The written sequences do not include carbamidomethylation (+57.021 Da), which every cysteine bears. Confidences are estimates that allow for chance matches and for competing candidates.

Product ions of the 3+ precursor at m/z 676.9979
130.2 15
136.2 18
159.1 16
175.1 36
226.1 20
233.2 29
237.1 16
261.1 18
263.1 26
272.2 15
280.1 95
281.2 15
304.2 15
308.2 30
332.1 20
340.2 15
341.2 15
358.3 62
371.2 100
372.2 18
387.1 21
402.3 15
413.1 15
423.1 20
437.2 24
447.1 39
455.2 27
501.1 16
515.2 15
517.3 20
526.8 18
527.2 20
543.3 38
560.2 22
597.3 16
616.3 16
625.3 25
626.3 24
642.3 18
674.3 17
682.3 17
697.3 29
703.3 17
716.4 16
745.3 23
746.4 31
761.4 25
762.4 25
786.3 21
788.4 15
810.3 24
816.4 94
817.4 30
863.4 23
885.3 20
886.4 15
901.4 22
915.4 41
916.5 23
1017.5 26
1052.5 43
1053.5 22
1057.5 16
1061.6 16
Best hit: LGHM(ox)WPYINGVAMANPNK 75%; or LGHMWPYINGVAM(ox)ANPNK 25%
These differ only in where the modification sits.
Protein: Transketolase-like (Tery_0721, Q118C1)
Residues: 145-162
Fragment matches for the leading candidate: Imm-Y at 136.2 | Imm-W at 159.1 | y2 at 261.1 | y5^2+ at 272.2 | a3 at 280.1 | b3 at 308.2 | y3-H2O at 340.2 | y3 at 358.3 | b4-H2O at 437.2 | b4 at 455.2 | y5 at 543.3 | y6 at 674.3 | y7 at 745.3 | y14^2+ at 788.4 | b7 or y9 at 901.4

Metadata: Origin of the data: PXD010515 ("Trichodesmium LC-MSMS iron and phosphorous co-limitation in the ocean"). The sample material stems from Trichodesmium erythraeum IMS101. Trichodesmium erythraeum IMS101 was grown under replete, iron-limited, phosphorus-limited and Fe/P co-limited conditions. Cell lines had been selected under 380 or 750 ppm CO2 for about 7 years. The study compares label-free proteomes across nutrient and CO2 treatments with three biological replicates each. Recorded for this sample: strain: IMS101. Protease: trypsin. Spectra were acquired on Orbitrap Fusion. Fragment m/z values are accurate only to about 0.5.